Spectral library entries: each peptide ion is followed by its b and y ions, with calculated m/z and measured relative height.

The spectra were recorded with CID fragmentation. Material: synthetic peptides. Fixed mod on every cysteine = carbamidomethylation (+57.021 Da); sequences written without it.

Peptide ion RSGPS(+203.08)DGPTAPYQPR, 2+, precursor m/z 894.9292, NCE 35
272.172 10 y2
565.260 10 b10++
660.346 50 y5
731.383 50 y6
803.353 809 b6
816.879 20 y14++
832.431 30 y7
860.374 20 b7
929.484 20 y8
986.505 999 y9
1058.475 10 b9
1101.532 10 y10
1129.512 40 b10
1389.628 20 b12
1488.697 20 y12
1517.687 60 b13
1545.718 30 y13
1632.750 50 y14

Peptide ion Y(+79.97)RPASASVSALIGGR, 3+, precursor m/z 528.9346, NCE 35
175.119 20 y1
232.140 90 y2
258.169 10 y5++
289.162 460 y3
337.203 20 y7++
363.652 10 b6++
386.737 10 y8++
400.138 10 b2
402.246 270 y4
407.168 20 b7++
430.253 20 y9++
456.702 90 b8++
497.191 20 b3
500.218 200 b9++
509.288 40 y11++
515.330 210 y5
535.737 50 b10++
586.367 60 y6
592.279 549 b11++
593.333 20 y13++
648.821 999 b12++
655.260 10 b5
671.383 10 y14++
673.399 130 y7
677.332 320 b13++
705.842 20 b14++
726.297 10 b6
813.329 20 b7
912.398 10 b8
1070.467 10 b10

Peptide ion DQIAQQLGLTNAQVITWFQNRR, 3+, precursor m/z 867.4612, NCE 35
244.093 10 b2
357.177 70 b3
360.699 10 y5++
428.214 50 b4
504.262 20 y7++
556.273 50 b5
560.804 20 y8++
573.322 20 y4
610.338 20 y9++
674.368 20 y10++
684.331 80 b6
709.886 30 y11++
720.390 20 y5
766.908 150 y12++
797.415 200 b7
817.432 140 y13++
854.437 40 b8
873.974 20 y14++
902.484 999 y15++
959.026 509 y16++
967.521 50 b9
1007.517 10 y7
1023.056 430 y17++
1068.568 30 b10
1087.085 430 y18++
1120.601 20 y8
1122.603 669 y19++
1179.146 340 y20++

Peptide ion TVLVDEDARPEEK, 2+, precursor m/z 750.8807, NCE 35
276.155 70 y2
314.207 180 b3
413.276 40 b4
487.233 40 y8++
502.251 250 y4
528.303 40 b5
544.746 80 y9++
594.281 230 y10++
613.307 10 b11++
650.823 999 y11++
657.345 20 b6
658.352 150 y5
700.357 60 y12++
729.389 599 y6
772.372 70 b7
844.416 180 y7
973.458 290 y8
999.511 410 b9
1088.485 609 y9
1187.554 280 y10
1225.606 220 b11
1300.638 190 y11
1354.649 100 b12

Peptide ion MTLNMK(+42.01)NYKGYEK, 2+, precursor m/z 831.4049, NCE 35
276.155 90 y2
346.180 20 b3
381.188 40 b6++
439.219 140 y3
460.222 130 b4
496.240 769 y4
536.277 20 y8++
583.788 20 b9++
591.263 130 b5
601.797 100 y9++
612.299 60 b10++
624.335 240 y5
658.819 619 y10++
693.831 10 b11++
715.361 999 y11++
758.352 70 b12++
761.368 150 b6
765.885 440 y12++
787.398 350 y6
875.411 90 b7
901.441 659 y7
1038.475 230 b8
1071.547 759 y8
1166.570 130 b9
1202.587 490 y9
1223.591 100 b10
1316.630 390 y10
1386.654 300 b11
1429.714 120 y11
1515.697 260 b12
1530.762 20 y12

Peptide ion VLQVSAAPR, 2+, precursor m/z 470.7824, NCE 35
175.119 619 y1
213.160 300 b2
251.143 30 y5++
272.172 440 y2
300.677 30 y6++
341.218 729 b3
343.209 599 y3
364.706 819 y7++
414.246 509 y4
421.248 200 y8++
440.287 759 b4
501.278 999 y5
527.319 250 b5
598.356 260 b6
600.346 869 y6
669.393 260 b7
728.405 559 y7
766.446 70 b8
841.489 30 y8

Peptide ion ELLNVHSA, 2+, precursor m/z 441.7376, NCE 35
177.087 30 y2
243.134 90 b2
314.146 460 y3
320.674 370 y6++
353.698 20 b6++
356.218 40 b3
377.216 30 y7++
397.214 80 b7++
413.214 549 y4
470.261 10 b4
527.257 999 y5
569.329 20 b5
640.341 210 y6

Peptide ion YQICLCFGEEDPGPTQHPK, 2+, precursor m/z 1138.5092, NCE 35
678.328 20 b5
707.383 30 y6
764.405 20 y7
838.359 30 b6
861.458 999 y8
936.406 40 y16++
976.485 50 y9
985.427 50 b7
992.948 50 y17++
1016.930 10 b17++
1042.448 20 b8
1105.527 70 y10
1171.491 40 b9
1234.570 20 y11
1291.591 90 y12
1300.534 40 b10
1415.561 490 b11
1438.660 50 y13
1598.690 50 y14
1711.774 30 y15
1871.805 10 y16

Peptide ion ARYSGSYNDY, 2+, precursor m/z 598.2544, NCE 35
182.081 100 y1
228.146 70 b2
297.108 240 y2
391.209 70 b3
393.182 50 b7++
411.151 120 y3
450.204 80 b8++
478.241 160 b4
507.717 999 b9++
535.262 110 b5
562.736 30 y9++
574.214 130 y4
622.294 200 b6
661.246 40 y5
718.268 70 y6
785.358 340 b7
805.300 50 y7
899.401 370 b8
968.363 80 y8
1014.428 480 b9

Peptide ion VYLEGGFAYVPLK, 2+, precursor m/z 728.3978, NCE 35
260.197 20 y2
263.139 80 b2
357.250 679 y3
376.223 60 b3
456.318 360 y4
505.266 90 b4
562.287 40 b5
597.332 210 y11++
619.309 220 b6
678.864 50 y12++
690.419 200 y6
766.377 100 b7
837.414 240 b8
894.508 120 y8
951.530 380 y9
1000.477 360 b9
1080.572 280 y10
1099.546 999 b10
1193.656 220 y11
1309.683 60 b12

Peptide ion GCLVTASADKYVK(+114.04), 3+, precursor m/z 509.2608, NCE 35
218.059 260 b2
261.156 250 y1
262.147 30 y3++
326.195 10 y4++
331.143 170 b3
360.224 60 y2
419.227 20 y6++
430.212 80 b4
462.743 50 y7++
498.261 170 y8++
523.287 20 y3
531.260 20 b5
548.785 300 y9++
583.779 60 b11++
598.320 979 y10++
602.297 30 b6
633.313 60 b12++
651.382 20 y4
654.862 999 y11++
689.329 20 b7
734.877 10 y12++
766.409 40 y5
837.446 30 y6
924.479 20 y7
1166.551 10 b11

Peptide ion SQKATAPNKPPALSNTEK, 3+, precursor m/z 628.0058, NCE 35
216.098 50 b2
344.193 30 b3
415.230 70 b4
430.230 70 y8++
463.756 40 b9++
478.756 999 y9++
491.246 10 y4
512.283 70 b10++
516.278 60 b5
542.803 50 y10++
560.809 30 b11++
578.278 40 y5
587.315 200 b6
596.328 30 b12++
599.825 10 y11++
648.351 210 y12++
652.870 10 b13++
684.367 120 b7
691.362 30 y6
696.386 10 b14++
734.394 250 y14++
753.407 10 b15++
762.399 40 y7
769.912 280 y15++
798.410 60 b8
803.931 10 b16++
833.960 220 y16++
859.452 250 y8
868.452 50 b17++
926.505 290 b9
956.505 500 y9

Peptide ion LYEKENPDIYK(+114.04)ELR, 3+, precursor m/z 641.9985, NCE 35
277.155 210 b2
288.203 430 y2
330.195 80 y4++
332.171 50 b5++
389.193 40 b6++
406.197 110 b3
411.727 490 y5++
417.246 450 y3
437.719 40 b7++
468.269 519 y6++
495.232 500 b8++
525.783 40 y7++
534.292 90 b4
551.774 320 b9++
574.309 519 y8++
631.330 120 y9++
633.306 679 b10++
659.383 739 y4
663.335 40 b5
695.852 70 y10++
754.375 180 b11++
759.899 310 y11++
777.378 420 b6
818.896 250 b12++
822.447 999 y5
824.420 869 y12++
874.430 20 b7
875.438 290 b13++
905.952 350 y13++
935.531 220 y6
989.457 539 b8
1050.558 30 y7
1102.542 400 b9
1147.611 20 y8
1265.605 120 b10